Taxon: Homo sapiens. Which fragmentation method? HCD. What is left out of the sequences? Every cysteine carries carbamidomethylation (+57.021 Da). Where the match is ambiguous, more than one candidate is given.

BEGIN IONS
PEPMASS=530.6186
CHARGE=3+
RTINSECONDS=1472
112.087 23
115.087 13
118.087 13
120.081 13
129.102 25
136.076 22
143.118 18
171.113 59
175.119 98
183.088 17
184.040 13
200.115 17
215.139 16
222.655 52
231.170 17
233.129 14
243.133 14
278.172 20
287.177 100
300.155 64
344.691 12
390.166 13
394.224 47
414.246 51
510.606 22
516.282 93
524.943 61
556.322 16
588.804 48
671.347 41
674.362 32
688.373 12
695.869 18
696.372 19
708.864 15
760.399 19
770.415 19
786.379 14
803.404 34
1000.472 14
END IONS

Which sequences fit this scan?
[Carbamyl]-RLTPYEVDELRR (99%)

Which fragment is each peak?
175.119	y1+ +R
222.655	y3++ +LR
287.177	y4++ +E
688.373	y5+ +D
344.691	y5++
394.224	y6++ +V
588.804	y9++ +PYE
695.869	y11++ +LT
200.115	b1+ +[Carbamyl]-R
414.246	b3+ +LT
674.362	b5+ +PY
803.404	b6+ +E
556.322	y4-NH3+
278.172	y4-H2O++
671.347	y5-NH3+
770.415	y6-NH3+
786.379	b6-NH3+
1000.472	b8-NH3+
524.943	precursor-NH3+++
215.139	internal-LT
243.133	internal-EL
390.166	internal-PYE
112.087	immonium R-NH3
136.076	immonium Y
696.372	y11++ isotope

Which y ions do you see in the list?
y1, y3, y4, y5, y6, y9 and y11.

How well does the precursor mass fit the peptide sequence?
Theoretical m/z 530.6180; mass error +1.1 ppm.

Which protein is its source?
Probable ATP-dependent RNA helicase DDX17 (DDX17, Q92841), residues 143 to 154.